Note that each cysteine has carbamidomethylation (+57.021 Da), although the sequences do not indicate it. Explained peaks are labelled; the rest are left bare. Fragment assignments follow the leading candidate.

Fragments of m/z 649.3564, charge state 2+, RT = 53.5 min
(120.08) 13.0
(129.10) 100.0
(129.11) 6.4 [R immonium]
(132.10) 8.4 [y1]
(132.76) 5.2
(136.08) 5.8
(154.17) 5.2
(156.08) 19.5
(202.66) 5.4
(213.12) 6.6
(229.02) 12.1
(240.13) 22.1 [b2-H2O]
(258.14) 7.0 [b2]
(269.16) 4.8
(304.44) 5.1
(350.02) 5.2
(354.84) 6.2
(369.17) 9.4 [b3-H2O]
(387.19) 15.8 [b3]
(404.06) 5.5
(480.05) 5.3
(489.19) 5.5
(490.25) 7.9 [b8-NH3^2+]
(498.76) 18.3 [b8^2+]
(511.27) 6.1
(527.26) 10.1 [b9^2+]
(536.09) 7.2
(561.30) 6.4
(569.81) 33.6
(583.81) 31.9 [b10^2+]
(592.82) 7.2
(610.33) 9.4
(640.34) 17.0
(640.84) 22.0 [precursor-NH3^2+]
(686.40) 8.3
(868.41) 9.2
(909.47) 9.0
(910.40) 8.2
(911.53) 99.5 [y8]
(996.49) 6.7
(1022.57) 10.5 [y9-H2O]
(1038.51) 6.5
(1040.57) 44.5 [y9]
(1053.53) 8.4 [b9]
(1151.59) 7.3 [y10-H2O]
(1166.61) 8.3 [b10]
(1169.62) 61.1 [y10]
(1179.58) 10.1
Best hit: KEEPQRLDGLL - very high
Modified residues: none
Elemental formula: C56H96N16O19
Precursor error: -4.2 ppm
Share of listed intensity explained: 53%
Cleavages seen: 6 of 10
Species: Homo sapiens

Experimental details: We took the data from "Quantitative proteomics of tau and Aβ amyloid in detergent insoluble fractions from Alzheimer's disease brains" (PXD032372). The material is from Homo sapiens. Recorded for this sample: material: frontal cortex; clinical group: Alzheimer's disease. Cleavage enzyme: Lys-N. For these measurements the instrument was Orbitrap Eclipse and fragmentation was done by HCD.